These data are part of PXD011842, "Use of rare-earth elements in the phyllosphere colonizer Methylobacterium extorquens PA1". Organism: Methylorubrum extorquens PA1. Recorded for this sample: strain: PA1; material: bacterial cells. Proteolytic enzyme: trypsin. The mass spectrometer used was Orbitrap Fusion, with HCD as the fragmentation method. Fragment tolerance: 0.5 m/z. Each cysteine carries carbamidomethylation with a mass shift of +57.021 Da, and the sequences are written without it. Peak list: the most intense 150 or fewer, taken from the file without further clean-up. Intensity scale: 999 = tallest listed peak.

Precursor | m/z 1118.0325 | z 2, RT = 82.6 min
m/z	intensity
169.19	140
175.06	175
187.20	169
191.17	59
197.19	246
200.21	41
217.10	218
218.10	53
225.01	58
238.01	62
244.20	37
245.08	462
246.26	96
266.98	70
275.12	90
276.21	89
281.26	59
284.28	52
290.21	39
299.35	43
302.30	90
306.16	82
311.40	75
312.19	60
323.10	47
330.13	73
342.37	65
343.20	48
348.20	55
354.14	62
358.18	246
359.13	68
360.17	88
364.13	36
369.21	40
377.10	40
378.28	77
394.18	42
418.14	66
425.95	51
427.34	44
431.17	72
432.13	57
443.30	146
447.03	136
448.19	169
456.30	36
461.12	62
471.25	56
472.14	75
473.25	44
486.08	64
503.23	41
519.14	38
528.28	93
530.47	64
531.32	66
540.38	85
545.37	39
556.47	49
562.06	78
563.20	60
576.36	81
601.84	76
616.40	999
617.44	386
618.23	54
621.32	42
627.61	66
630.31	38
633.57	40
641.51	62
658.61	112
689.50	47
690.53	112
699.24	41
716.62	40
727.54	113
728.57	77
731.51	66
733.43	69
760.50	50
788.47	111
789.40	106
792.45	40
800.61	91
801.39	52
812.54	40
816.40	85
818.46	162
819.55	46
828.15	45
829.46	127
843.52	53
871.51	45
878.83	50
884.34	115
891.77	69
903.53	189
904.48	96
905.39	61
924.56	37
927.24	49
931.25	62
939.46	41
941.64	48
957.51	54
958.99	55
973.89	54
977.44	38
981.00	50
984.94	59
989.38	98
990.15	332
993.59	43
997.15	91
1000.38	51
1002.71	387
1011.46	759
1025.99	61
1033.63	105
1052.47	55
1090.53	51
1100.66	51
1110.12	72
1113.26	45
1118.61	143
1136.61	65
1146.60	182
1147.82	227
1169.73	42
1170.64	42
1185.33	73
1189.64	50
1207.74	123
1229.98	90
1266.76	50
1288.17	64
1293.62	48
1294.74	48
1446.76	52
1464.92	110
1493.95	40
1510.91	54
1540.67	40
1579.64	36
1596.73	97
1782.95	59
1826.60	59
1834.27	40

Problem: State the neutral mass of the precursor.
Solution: Computed: 2234.050 Da. Method: (m/z − 1.00728) × 2.

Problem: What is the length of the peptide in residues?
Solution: The peptide has 22 residues.

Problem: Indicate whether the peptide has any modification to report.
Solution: Modifications to report: none.

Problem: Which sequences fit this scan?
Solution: LMLIDGQGNFGSVDGDPAAAMR [0.99]

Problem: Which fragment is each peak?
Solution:
y1	175.06
y2	306.16
y3	377.10
y4	448.19
y6	616.40
y7	731.51
y8	788.47
y9	903.53
y10	1002.71
y13	1293.62
y15	1464.92
b2	245.08
b3	358.18
b4	471.25
y3-NH3	360.17
y15-H2O	1446.76
y17-H2O++	816.40
b9-H2O	924.56
a2	217.10
a4	443.30
a8	800.61
y12 or b11	1146.60
y6 iso1	617.44
y9 iso1	904.48
y13 iso1	1294.74

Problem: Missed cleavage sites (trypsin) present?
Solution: There are none.